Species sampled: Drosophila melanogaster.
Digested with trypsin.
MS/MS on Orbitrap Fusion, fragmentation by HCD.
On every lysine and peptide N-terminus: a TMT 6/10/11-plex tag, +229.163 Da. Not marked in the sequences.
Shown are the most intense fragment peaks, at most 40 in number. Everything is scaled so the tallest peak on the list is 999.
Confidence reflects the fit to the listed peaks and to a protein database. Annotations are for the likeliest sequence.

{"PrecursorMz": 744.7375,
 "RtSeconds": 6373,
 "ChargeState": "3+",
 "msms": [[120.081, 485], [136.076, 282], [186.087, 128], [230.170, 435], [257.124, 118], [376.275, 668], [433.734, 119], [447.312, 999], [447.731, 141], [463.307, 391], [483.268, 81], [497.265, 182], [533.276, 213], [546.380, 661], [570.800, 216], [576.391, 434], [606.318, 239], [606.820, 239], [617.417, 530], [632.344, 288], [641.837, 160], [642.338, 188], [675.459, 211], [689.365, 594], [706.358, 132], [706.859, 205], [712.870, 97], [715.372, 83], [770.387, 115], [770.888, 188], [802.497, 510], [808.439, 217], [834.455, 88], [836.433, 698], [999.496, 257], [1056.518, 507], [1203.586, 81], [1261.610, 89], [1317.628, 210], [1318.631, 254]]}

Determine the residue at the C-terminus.
K = lysine.

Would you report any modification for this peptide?
No modification to report.

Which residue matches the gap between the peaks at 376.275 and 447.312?
For a gap of 71.037, the match is alanine (A), with residue mass 71.037.

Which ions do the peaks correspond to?
y1 = 376.275; y2 = 447.312; y3 = 546.380; y4 = 617.417; y6 = 802.497; b3 = 533.276; b4 = 632.344; b5 = 689.365; b6 = 836.433; b7 = 999.496; b8 = 1056.518; b9 = 1203.586; b11 = 1317.628; a6 = 808.439; int GQ = 186.087; int GQA = 257.124; F immonium = 120.081; Y immonium = 136.076; tag ion = 230.170; b11 isotope = 1318.631

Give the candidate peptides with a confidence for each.
DSTVGFYGFGGIGQAVAK
Chance of being right: 0.99

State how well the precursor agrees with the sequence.
The calculated m/z comes out at 744.7403, for an error of -3.8 ppm.

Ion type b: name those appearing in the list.
b3, b4, b5, b6, b7, b8, b9 and b11.